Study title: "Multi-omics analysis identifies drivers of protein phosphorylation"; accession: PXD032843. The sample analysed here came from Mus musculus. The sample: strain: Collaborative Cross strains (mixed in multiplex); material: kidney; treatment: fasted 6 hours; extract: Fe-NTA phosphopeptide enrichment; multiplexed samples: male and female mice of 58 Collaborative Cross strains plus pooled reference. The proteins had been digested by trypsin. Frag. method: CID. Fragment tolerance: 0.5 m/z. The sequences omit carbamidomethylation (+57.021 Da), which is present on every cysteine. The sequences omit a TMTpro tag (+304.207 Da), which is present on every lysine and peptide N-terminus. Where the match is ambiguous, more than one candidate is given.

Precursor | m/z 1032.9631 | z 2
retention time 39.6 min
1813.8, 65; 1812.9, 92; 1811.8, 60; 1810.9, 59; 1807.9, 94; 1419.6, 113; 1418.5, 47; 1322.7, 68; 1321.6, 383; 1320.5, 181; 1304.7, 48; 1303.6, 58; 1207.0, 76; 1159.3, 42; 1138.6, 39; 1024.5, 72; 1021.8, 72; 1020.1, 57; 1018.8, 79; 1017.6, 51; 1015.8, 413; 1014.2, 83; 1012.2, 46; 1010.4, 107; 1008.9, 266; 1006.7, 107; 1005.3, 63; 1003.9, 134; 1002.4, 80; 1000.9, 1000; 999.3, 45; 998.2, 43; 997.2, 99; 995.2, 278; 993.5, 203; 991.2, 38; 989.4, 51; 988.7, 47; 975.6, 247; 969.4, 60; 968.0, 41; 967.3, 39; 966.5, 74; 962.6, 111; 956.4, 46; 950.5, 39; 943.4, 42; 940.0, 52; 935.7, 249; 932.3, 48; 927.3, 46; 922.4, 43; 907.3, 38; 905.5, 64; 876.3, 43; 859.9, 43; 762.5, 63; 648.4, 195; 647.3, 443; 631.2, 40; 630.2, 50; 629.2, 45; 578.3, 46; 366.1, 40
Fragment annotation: b3 578.3, y5-H2O 629.2, y5-NH3 630.2, y5 or b4-H3PO4 647.3, y6 762.5, b6 956.4, y8-NH3 1005.3, y11 or b10-H3PO4 1320.5, b10 1418.5
Proposed sequence: GSES(ph)PNSFLDQESQR
Confidence in the match: 65%
Not ruled out: GSESPNS(ph)FLDQESQR (prob. 25%)
Source protein: Connector enhancer of kinase suppressor of ras 3 (Cnksr3, Q8BMA3)
Organism: Mus musculus
Observed mass: 2063.912 Da